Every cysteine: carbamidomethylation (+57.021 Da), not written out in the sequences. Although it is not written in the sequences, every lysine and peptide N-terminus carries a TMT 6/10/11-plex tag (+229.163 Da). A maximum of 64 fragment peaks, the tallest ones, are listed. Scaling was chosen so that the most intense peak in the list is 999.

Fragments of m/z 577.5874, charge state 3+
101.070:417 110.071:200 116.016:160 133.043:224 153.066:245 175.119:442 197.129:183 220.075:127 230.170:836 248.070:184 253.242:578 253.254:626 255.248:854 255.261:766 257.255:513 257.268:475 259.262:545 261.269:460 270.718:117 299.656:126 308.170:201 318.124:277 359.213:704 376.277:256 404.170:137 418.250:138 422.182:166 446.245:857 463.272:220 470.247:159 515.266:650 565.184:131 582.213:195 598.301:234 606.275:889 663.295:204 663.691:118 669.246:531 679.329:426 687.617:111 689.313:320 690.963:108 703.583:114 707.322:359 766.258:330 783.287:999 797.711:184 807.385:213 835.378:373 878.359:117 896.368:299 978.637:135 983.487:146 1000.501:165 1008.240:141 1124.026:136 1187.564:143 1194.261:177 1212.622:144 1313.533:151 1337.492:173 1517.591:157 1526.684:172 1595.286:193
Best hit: ESCTQINSCSCR
Confidence in the match: 99%
Calculated monoisotopic mass: 1729.7385 Da
Error: +1.1 ppm
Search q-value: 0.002
From protein: Cation-dependent mannose-6-phosphate receptor (MGAL_10B022911, A0A8B6E012)
Order not shown by the fragments: S10-C11
Fragment matches: Imm-Q (101.070); Imm-C(cam) (133.043); y1 (175.119); whole tag (230.170); y2-NH3 (318.124); b1 (359.213); y3-H2O (404.170); a2 (418.250); y3 (422.182); b2 (446.245); y4-NH3 (565.184); y4 (582.213); b3 (606.275); y5 (669.246); a4 (679.329); b4-H2O (689.313); b4 (707.322); y6-NH3 (766.258); y6 (783.287); a5 (807.385); b5 (835.378); y7-H2O (878.359); y7 (896.368)

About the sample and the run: Source organism: Mytilus galloprovincialis. The sample: material: oocytes; multiplexed conditions: seawater control, DMSO 1.5 M, ethylene glycol 1.5 M, each cryoprotectant with flash freezing or monitored slow freezing; fraction: 2. Digest: trypsin. Instrument of acquisition: LTQ Orbitrap Elite.